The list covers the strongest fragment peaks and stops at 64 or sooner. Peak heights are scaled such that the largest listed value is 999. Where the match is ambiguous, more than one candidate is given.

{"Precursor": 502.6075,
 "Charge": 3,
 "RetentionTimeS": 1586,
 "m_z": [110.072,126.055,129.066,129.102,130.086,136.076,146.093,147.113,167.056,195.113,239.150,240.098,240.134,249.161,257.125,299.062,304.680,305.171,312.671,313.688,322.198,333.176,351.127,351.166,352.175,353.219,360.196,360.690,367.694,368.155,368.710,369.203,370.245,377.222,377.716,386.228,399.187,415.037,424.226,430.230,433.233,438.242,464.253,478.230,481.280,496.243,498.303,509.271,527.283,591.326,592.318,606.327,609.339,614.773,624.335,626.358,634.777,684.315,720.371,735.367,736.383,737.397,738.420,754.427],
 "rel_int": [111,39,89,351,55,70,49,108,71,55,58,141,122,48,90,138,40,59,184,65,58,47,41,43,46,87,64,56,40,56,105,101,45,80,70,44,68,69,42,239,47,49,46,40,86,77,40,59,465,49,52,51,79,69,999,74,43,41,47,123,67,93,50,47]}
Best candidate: QKIQQQQPPPGEK - very high, 99%
Modified residues: none
Chemical formula: C65H108N20O21
Monoisotopic mass: 1504.7998 Da
Precursor error: +0.6 ppm
Matched intensity: 68%
Backbone bonds with an ion: 9 of 12
Species: Homo sapiens
Stretches of unproven order: Q1-I3, G11-E12
Fragment annotation: 129.10 = y1-H2O+, 130.09 = y1-NH3+, 147.11 = y1+, 195.11 = internal PP, 239.15 = b2-H2O+, 240.13 = b2-NH3+, 257.13 = internal QQ, 304.68 = b5-H2O++, 305.17 = b5-NH3++, 312.67 = y6++, 313.69 = b5++, 333.18 = y3+, 353.22 = b3-NH3+, 367.69 = y7-H2O++, 368.71 = b6-H2O++, 369.20 = b6-NH3++, 370.25 = b3+, 377.72 = b6++, 430.23 = y4+, 433.23 = b7-NH3++, 478.23 = internal PPPGE, 481.28 = b4-NH3+, 496.24 = y9-NH3++, 498.30 = b4+, 509.27 = y5-H2O+, 527.28 = y5+, 606.33 = y6-H2O+, 609.34 = b5-NH3+, 624.34 = y6+, 626.36 = b5+, 735.37 = y7-NH3+, 737.40 = b6-NH3+, 754.43 = b6+

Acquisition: Species listed for the study: Homo sapiens and Mus musculus. Proteins were cut into peptides with trypsin. Note that the instrument was Q Exactive.